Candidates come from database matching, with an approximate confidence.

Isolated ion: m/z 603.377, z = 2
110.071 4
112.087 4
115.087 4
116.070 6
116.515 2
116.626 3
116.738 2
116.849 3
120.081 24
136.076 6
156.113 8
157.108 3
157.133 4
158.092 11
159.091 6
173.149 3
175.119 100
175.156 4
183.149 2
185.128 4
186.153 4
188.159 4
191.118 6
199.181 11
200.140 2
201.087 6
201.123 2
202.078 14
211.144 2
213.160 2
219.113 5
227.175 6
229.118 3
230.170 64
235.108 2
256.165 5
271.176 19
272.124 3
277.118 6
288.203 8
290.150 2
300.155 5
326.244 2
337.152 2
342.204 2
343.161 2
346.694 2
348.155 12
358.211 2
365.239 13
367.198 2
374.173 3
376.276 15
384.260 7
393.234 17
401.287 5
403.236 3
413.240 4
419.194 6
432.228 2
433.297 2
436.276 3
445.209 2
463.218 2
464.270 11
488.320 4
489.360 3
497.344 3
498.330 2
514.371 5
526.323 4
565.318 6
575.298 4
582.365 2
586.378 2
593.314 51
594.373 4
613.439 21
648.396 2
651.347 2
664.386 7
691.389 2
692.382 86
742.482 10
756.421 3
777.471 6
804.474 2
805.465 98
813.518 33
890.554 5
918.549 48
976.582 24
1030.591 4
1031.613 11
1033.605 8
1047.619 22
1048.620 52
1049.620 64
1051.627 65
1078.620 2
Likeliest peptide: [+229.1629]-YAEVLLIR [very high]
PTMs: a TMT 6/10/11-plex tag on the N-terminus
Formula: C54[13C]4H97N12[15N]O14
Calculated mass: 1204.7382 Da
Explained intensity: 60%
Cleavages seen: 7 of 7
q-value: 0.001
Residues whose order the peaks leave open: none
Fragment assignments:
m/z 175.119: y1
m/z 288.203: y2
m/z 401.287: y3
m/z 514.371: y4
m/z 613.439: y5
m/z 742.482: y6
m/z 813.518: y7
m/z 393.234: b1
m/z 464.270: b2
m/z 593.314: b3
m/z 692.382: b4
m/z 805.465: b5
m/z 918.549: b6
m/z 157.108: y1-H2O
m/z 158.092: y1-NH3
m/z 271.176: y2-NH3
m/z 384.260: y3-NH3
m/z 497.344: y4-NH3
m/z 575.298: b3-H2O
m/z 365.239: a1
m/z 436.276: a2
m/z 565.318: a3
m/z 664.386: a4
m/z 777.471: a5
m/z 890.554: a6
m/z 594.373: prec-H2O^2
m/z 199.181: int(LL-CO)
m/z 201.087: int(AE)
m/z 201.123: int(EV-CO)
m/z 213.160: int(VL)
m/z 227.175: int(LL)
m/z 229.118: int(EV)
m/z 300.155: int(AEV)
m/z 326.244: int(VLL)
m/z 342.204: int(EVL)
m/z 413.240: int(AEVL)
m/z 112.087: imm(R-NH3)
m/z 136.076: imm(Y)
m/z 230.170: cleaved tag

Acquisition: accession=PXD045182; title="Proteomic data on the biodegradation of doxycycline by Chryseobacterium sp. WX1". The sample derives from Chryseobacterium sp. P567. Experimental condition: strain: WX1; material: cells; time: 24 h; medium: doxycycline degradation medium. The digest was prepared with trypsin. Instrument: Orbitrap Exploris 480 (fragmentation by HCD).